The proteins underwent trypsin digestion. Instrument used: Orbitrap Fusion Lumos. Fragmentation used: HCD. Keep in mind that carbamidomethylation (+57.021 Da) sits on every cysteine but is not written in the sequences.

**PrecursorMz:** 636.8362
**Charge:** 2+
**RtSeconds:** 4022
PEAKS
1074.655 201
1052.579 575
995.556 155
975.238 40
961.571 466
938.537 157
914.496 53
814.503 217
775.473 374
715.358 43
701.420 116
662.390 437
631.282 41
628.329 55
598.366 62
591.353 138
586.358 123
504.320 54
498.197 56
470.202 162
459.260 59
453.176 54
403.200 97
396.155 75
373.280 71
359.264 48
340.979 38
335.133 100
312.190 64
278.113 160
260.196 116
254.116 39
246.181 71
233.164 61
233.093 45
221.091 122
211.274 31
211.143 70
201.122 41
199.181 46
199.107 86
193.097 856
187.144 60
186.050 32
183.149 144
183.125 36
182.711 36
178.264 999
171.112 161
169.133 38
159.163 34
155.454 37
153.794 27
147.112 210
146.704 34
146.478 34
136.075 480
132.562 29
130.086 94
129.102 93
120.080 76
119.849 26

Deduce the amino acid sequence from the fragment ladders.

The uncharged mass of the precursor at m/z 636.8362 (2+) is 1271.658 Da.

From the C-terminus, the y series, with water plus one proton (19.018) as its origin:
y1 147.112: +128.094 = K
y2 260.196: +113.084 = L/I
y3 373.280: +113.084 = L/I
y4 504.320: +131.040 = M
y5 591.353: +87.033 = S
y6 662.390: +71.037 = A
y7 775.473: +113.083 = L/I
y8 938.537: +163.064 = Y
y9 995.556: +57.019 = G
y10 1052.579: +57.023 = G
Remaining mass between the last y ion and MH+: 220.09 = a gap that fits G + Y (order open)

Reading from the N-terminal end, the b series starts at a proton (1.007):
b2 221.091: +220.084 = a gap that fits G + Y (order open)
b3 278.113: +57.022 = G
b4 335.133: +57.020 = G
b5 498.197: +163.064 = Y

From these steps alone: {220.084}GGYLASMLLK. L stands for leucine or isoleucine, which have the same mass.

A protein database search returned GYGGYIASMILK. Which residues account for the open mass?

The gap of 220.084 is GY, calculated 220.085.
Calculated mass 1271.658 Da; observed 1271.658 Da.

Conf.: near certain
Peak identities:
y1 +K: 147.112
y2 +L: 260.196
y3 +I: 373.280
y4 +M: 504.320
y5 +S: 591.353
y6 +A: 662.390
y7 +I: 775.473
y8 +Y: 938.537
y9 +G: 995.556
y10 +G: 1052.579
b2 +GY: 221.091
b3 +G: 278.113
b4 +G: 335.133
b5 +Y: 498.197
y1-H2O: 129.102
y1-NH3: 130.086
a2: 193.097
a5: 470.202
internal IASM: 403.200
imm(Y): 136.075